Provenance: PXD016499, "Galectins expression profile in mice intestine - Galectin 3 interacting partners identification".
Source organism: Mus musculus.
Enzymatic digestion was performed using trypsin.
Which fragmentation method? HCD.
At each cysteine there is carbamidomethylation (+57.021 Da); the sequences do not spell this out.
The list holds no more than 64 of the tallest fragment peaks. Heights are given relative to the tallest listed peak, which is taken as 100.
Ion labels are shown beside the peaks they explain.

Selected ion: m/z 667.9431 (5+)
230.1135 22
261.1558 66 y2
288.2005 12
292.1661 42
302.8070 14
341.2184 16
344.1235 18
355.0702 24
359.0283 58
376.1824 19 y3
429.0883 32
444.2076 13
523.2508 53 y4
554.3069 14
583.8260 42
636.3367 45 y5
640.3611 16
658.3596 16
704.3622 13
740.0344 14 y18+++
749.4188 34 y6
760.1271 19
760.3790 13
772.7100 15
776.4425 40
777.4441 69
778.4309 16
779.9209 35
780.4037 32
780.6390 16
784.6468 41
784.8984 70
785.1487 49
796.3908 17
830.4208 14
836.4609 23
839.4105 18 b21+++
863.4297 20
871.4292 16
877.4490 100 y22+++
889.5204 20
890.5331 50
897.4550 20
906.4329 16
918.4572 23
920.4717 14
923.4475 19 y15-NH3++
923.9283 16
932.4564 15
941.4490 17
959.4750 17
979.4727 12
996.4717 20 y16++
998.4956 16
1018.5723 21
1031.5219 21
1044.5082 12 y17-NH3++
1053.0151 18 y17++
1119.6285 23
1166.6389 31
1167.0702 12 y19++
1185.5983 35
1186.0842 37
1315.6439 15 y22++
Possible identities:
1. SIVDYKPSLDLLEQQHQLIQEALIFDNK with a calcium ion in place of two protons (+37.947 Da) (unlocalised) (confidence 0.40)